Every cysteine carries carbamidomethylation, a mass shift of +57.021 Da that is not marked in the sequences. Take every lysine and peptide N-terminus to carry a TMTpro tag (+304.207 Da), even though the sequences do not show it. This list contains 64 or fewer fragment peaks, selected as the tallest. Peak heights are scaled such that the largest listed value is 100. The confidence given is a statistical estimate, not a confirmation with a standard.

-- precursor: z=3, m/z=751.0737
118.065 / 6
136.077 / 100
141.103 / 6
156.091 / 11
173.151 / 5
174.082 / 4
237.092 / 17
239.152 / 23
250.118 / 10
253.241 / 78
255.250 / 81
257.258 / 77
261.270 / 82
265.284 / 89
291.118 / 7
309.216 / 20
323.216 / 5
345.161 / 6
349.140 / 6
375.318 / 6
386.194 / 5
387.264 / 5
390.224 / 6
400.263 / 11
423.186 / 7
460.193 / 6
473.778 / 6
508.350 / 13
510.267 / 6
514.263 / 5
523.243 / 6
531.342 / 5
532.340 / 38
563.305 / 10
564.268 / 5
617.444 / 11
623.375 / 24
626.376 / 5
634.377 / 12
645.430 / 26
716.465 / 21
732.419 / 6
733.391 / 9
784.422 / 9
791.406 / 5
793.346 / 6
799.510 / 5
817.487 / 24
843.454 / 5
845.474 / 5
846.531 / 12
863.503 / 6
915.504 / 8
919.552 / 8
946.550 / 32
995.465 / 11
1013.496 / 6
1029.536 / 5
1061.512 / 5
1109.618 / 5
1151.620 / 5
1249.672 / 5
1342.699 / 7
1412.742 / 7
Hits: {"NLIATEYLNYEDGK": "secure"}
PTMs: only the fixed ones
Chemical formula: C89[13C]14H161N19[15N]4O32
Calculated mass: 2250.2029 Da
Mass error: -1.6 ppm
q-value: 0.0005
Protein: Methionine--tRNA ligase, cytoplasmic (Mars1, G3HW44)
Residues: 580-593
Species: Cricetulus griseus
Peak labels:
136.077  Imm-Y
508.350  y2
532.340  b2
563.305  y7-NH3^2
617.444  a3
623.375  y3
645.430  b3
716.465  b4
799.510  b5-H2O
946.550  b6
1029.536  y6
1109.618  b7

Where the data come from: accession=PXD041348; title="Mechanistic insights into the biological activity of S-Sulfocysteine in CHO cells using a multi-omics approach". The sample under study is from Cricetulus griseus. The sample: run type: fraction series; strain: CHO-K1 GS; material: cells; extract: tryptic peptides, high pH reversed-phase fraction; fraction: fraction 2. Digestion enzyme: trypsin. The mass spectrometer used for acquisition was timsTOF Pro.